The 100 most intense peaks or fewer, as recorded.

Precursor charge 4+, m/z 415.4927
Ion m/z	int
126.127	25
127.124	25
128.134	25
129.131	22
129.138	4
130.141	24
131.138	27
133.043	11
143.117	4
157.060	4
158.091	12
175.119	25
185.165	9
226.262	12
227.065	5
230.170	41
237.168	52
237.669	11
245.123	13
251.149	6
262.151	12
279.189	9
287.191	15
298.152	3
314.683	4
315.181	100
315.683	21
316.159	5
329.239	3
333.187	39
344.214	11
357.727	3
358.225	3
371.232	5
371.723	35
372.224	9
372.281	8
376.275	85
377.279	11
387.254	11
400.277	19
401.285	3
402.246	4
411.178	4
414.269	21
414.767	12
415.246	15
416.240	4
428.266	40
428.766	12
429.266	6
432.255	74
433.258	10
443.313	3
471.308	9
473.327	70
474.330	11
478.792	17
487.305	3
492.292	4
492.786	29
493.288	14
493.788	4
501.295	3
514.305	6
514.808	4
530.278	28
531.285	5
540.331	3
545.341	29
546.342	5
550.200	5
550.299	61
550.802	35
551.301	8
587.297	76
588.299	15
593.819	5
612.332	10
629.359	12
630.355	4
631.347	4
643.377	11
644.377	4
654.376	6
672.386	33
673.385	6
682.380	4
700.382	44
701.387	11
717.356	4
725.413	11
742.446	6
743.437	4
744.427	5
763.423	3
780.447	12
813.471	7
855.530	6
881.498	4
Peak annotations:
376.275,y1 +K(+229.16)
473.327,y2 +P
237.168,y2(2+)
629.359,b4
315.181,b4(2+)
742.446,b5 +L
371.723,b5(2+)
855.530,b6 +L
428.266,b6(2+)
492.786,b7(2+) +E
550.299,b8(2+) +D
593.819,b9(2+) +S
612.332,b4-NH3
725.413,b5-NH3
230.170,tag ion
126.127,reporter
127.124,reporter
128.134,reporter
129.131,reporter
129.138,reporter
130.141,reporter
131.138,reporter
237.669,y2(2+) M+1
315.683,b4(2+) M+1
372.224,b5(2+) M+1
377.279,y1 M+1
428.766,b6(2+) M+1
429.266,b6(2+) M+2
474.330,y2 M+1
493.288,b7(2+) M+1
493.788,b7(2+) M+2
550.802,b8(2+) M+1
551.301,b8(2+) M+2
Putative peptide: (+229.16)-RAGDLLEDSPK(+229.16)
Match probability: 99%
Modified residues: a TMT 6/10/11-plex tag on the N-terminus and a TMT 6/10/11-plex tag on K11; Theoretical neutral mass: 1657.9405 Da; Bond coverage: 7 of 10; Protein: Hepatoma-derived growth factor (HDGF, P51858); Location: 157-167; Organism: Homo sapiens

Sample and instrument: Sample: Homo sapiens. Sample conditions: strain: SaOS-2; material: osteosarcoma cells; tmt mix: MST4 overexpression and empty vector control, three replicates each. For digestion, trypsin was used. Recorded with HCD fragmentation (instrument: Orbitrap Fusion).